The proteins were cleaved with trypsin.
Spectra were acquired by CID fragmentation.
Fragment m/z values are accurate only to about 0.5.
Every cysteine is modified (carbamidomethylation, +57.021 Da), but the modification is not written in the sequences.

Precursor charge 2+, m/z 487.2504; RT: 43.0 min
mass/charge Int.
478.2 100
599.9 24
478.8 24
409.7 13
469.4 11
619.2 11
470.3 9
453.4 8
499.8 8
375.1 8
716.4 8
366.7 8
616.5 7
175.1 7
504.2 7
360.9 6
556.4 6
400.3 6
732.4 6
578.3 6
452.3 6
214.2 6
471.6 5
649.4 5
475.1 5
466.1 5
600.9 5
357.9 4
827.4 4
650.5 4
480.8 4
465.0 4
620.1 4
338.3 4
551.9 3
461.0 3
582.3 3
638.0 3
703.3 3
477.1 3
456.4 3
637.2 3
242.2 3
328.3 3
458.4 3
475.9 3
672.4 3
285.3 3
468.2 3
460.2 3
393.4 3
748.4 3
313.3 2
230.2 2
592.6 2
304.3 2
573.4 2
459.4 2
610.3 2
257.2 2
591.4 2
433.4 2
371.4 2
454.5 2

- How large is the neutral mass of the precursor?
  From (m/z − 1.00728) × 2 we get 972.486 Da.

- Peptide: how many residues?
  It has 8 residues.

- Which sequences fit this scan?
  1. QILDEAER (near certain, 99%)

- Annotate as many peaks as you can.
  m/z 175.1: y1+
m/z 214.2: a2+
m/z 242.2: b2+
m/z 304.3: y2+
m/z 338.3: b3-NH3+
m/z 375.1: y3+
m/z 452.3: b4-H2O+
m/z 470.3: b4+
m/z 478.2: p-H2O++
m/z 504.2: y4+
m/z 582.3: b5-NH3+
m/z 619.2: y5+
m/z 620.1: y5+ iso1
m/z 732.4: y6+
m/z 827.4: y7-H2O+

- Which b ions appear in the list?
  b2 and b4.